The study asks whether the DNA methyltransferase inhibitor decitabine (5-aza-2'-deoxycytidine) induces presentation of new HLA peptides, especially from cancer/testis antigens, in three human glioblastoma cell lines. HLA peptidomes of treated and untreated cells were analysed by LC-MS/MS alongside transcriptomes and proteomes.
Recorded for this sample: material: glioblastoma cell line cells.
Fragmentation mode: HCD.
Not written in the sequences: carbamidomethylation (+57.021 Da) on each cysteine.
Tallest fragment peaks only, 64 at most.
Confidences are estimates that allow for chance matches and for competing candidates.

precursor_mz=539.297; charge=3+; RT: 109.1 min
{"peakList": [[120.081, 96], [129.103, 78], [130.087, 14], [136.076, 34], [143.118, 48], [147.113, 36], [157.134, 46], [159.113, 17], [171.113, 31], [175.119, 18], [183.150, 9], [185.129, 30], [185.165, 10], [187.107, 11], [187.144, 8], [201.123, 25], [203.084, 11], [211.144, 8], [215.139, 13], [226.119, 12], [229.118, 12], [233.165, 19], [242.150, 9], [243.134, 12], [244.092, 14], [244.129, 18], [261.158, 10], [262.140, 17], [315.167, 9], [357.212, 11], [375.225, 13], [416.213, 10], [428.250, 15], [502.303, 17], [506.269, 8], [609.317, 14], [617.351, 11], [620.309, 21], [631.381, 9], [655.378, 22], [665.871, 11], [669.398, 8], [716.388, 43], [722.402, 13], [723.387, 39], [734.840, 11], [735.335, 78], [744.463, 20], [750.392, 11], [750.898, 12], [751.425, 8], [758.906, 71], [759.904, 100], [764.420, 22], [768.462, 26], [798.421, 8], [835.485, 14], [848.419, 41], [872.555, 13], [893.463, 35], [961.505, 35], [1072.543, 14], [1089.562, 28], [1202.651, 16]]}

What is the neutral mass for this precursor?
1614.869 Da, calculated as (m/z − 1.00728) × 3.

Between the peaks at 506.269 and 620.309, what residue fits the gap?
The residue matching the gap of 114.040 is asparagine (N), residue mass 114.043.

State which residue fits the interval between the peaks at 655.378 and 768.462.
The spacing of 113.084 matches leucine or isoleucine (L/I), whose residue mass is 113.084.

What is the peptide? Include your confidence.
VADKIQLIN(deam)NMLDK
Estimated confidence: probable

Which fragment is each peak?
147.11 [y1] | 262.14 [y2] | 375.23 [y3] | 506.27 [y4] | 620.31 [y5] | 735.34 [y6] | 848.42 [y7] | 961.51 [y8] | 1089.56 [y9] | 1202.65 [y10] | 665.87 [y11 2+] | 723.39 [y12 2+] | 758.91 [y13 2+] | 171.11 [b2] | 655.38 [b6] | 768.46 [b7] | 129.10 [y1-H2O] | 130.09 [y1-NH3] | 244.13 [y2-H2O] | 357.21 [y3-H2O] | 1072.54 [y9-NH3] | 750.39 [y13-NH3 2+] | 143.12 [a2] | 201.12 [int IN(deam)-CO] | 229.12 [int IN(deam)] | 242.15 [int IQ] | 315.17 [int ADK] | 428.25 [int ADKI] | 750.90 [y13-NH3 2+ M+1]

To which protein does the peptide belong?
Phosphoglycerate kinase 1 (PGK1, P00558), residues 217 to 230.

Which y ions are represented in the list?
y1, y2, y3, y4, y5, y6, y7, y8, y9, y10, y11, y12 and y13.

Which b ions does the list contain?
b2, b6 and b7.